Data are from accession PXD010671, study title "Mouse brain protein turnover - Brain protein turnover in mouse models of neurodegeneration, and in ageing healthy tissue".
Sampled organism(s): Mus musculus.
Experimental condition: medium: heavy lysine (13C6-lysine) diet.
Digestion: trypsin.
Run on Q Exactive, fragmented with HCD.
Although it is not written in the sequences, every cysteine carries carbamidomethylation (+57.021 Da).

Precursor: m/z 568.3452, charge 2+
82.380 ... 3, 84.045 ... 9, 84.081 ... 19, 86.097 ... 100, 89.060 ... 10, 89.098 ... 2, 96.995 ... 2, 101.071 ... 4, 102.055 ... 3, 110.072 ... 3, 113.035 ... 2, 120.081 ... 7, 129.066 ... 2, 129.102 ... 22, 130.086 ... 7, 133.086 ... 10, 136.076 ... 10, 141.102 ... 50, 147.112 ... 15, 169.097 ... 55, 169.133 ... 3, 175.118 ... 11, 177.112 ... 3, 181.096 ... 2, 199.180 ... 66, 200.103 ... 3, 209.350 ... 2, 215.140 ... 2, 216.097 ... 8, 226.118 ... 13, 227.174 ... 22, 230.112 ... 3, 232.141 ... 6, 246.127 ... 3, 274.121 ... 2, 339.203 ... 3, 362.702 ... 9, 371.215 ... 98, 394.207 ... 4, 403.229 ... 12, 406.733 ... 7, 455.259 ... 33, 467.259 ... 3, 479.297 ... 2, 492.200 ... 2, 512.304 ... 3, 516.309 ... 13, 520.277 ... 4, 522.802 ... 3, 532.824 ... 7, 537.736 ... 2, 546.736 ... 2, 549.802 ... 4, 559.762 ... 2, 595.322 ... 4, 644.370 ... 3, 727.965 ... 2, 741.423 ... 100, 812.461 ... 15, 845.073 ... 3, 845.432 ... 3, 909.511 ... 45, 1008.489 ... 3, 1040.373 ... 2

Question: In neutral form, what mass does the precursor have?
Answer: Evaluating 2 × (m/z − 1.00728) gives 1134.676 Da.

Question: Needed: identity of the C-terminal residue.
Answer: Residue: lysine (K).

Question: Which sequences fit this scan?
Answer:
1. ILPAPQLGAQK (very strong)

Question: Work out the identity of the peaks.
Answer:
84.045	imm Q-NH3
84.081	imm K-NH3
86.097	imm L/I
101.071	imm Q
129.066	internal-GA
129.102	y1-H2O
130.086	y1-NH3
141.102	internal-PA-CO
147.112	y1
169.097	internal-PA
199.180	a2
200.103	internal-AQ
226.118	internal-PQ
227.174	b2
339.203	internal-PQL
362.702	y7-NH3++
371.215	y7++
394.207	internal-PAPQ
403.229	y4
406.733	y8++
455.259	y9++
467.259	internal-PQLGA
516.309	y5
595.322	internal-PQLGAQ
644.370	y6
741.423	y7
812.461	y8
909.511	y9

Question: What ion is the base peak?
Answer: m/z 741.423 is identified as y7, representing the last 7 residues (PQLGAQK), charge 1+.

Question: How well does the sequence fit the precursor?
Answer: theoretical_mz=568.3453; error=-0.2 ppm.

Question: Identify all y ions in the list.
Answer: y1, y4, y5, y6, y7, y8 and y9.